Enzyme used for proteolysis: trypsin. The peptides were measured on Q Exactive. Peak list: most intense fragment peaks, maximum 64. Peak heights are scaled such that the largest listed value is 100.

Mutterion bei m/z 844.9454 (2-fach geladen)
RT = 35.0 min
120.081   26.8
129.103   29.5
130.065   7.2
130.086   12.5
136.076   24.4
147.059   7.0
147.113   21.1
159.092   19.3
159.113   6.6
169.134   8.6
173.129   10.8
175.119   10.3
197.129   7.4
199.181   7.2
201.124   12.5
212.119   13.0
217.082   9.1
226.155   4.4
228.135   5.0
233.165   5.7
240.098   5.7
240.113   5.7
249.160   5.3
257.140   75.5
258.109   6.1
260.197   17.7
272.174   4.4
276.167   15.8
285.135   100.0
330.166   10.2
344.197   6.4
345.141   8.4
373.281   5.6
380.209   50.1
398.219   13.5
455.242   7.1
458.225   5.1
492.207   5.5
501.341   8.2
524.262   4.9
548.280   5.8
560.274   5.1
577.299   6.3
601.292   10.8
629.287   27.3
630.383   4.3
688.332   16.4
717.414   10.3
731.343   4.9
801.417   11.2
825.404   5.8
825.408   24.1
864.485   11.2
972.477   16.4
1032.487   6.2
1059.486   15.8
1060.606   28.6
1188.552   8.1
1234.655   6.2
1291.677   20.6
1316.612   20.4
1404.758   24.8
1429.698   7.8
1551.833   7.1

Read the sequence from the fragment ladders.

With m/z 844.9454 and charge 2+, the precursor has a neutral mass of 1687.876 Da.

y ladder (C-terminus first), start = water + proton (19.018):
y1 147.113: +128.095 = K
y2 260.197: +113.084 = L/I
y3 373.281: +113.084 = L/I
y4 501.341: +128.060 = Q
y5 630.383: +129.042 = E
y6 717.414: +87.031 = S
y7 864.485: +147.071 = F
y9 1060.606: +196.121 = a gap (could be P + V, in either order)
y 1234.655: +174.049 = possibly S + S
y 1291.677: +57.022 = G
y 1404.758: +113.081 = L/I
y 1551.833: +147.075 = F
MH+ - last y ion: 137.05 = H

b ladder, starting at 1.007 for a proton, read from the N-terminus:
b2 285.135: +284.128 = a gap (could be F + H, in either order)
b3 398.219: +113.084 = L/I
b4 455.242: +57.023 = G
b 629.287: +174.045 = possibly S + S
b 825.408: +196.121 = a gap (could be P + V, in either order)
b 972.477: +147.069 = F
b 1188.552: +216.075 = a gap (could be D + T, or E + S, in either order)
b 1316.612: +128.060 = Q
b 1429.698: +113.086 = L/I
From the last b ion up to MH+ less water: 241.17 = a gap (could be K + L/I, in either order)

Together the steps give HFLG{174.045}{196.121}FSEQLLK, with each open stretch written as its mass. Any L could be I.

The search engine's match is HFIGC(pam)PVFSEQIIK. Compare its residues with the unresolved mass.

- C(pam): calculated 174.046, observed 174.045
- PV: calculated 196.121, observed 196.121
Whole peptide: calculated 1687.876 Da, measured 1687.876.

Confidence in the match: very likely, 90%
Marked peaks:
285.135	b(2)
257.140	a(2)
380.209	b(3)-18
129.103	y(1)-18
1060.606	y(9)
629.287	b(5)
120.081	imm F
1404.758	y(12)
825.408	b(7)
147.113	y(1)
1291.677	y(11)
1316.612	b(11)
260.197	y(2)
972.477	b(8)
688.332	internal PVFSEQ
398.219	b(3)
130.086	y(1)-17
864.485	y(7)
601.292	a(5)
717.414	y(6)
217.082	internal SE
169.134	internal PV-28
345.141	internal SEQ
501.341	y(4)
1188.552	b(10)
1429.698	b(12)
197.129	internal PV
1551.833	y(13)
455.242	b(4)
344.197	internal PVF
1234.655	y(10)
258.109	internal EQ
240.098	internal EQ-18
373.281	y(3)
492.207	internal FSEQ
560.274	internal PVFSE
458.225	internal SEQI
630.383	y(5)